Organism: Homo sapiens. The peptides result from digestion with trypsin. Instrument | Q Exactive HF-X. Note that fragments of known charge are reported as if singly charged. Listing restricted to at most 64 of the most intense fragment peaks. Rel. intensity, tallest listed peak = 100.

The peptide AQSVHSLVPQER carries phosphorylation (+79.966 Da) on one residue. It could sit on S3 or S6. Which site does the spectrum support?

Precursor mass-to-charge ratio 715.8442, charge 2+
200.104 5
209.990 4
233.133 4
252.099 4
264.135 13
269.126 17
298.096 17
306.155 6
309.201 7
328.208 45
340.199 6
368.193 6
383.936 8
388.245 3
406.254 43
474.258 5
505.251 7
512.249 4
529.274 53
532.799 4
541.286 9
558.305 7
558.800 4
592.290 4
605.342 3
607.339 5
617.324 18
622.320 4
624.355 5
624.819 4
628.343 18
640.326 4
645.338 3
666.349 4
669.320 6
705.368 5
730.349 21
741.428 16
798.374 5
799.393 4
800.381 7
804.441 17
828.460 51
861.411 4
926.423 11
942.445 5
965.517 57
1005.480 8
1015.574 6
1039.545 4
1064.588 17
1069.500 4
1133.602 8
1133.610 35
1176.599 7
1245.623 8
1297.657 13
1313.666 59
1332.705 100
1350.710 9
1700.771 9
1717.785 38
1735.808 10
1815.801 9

The modification must be on S3, not on S6, to fit y(7) at 828.460, y(8) at 965.517 and y(9) at 1064.588. The position is S3, as in AQS[+79.9663]VHSLVPQER.

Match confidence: 99%
What each peak is: 200.104 b(2); 269.126 b(3)-H3PO4; 368.193 b(4)-H3PO4; 474.258 y(8)-H2O^2; 505.251 b(5)-H3PO4; 512.249 y(4)-NH3; 529.274 y(4); 532.799 y(9)^2; 592.290 b(6)-H3PO4; 628.343 y(5); 705.368 b(7)-H3PO4; 741.428 y(6); 804.441 b(8)-H3PO4; 828.460 y(7); 965.517 y(8); 1064.588 y(9); 1133.602 y(10)-H3PO4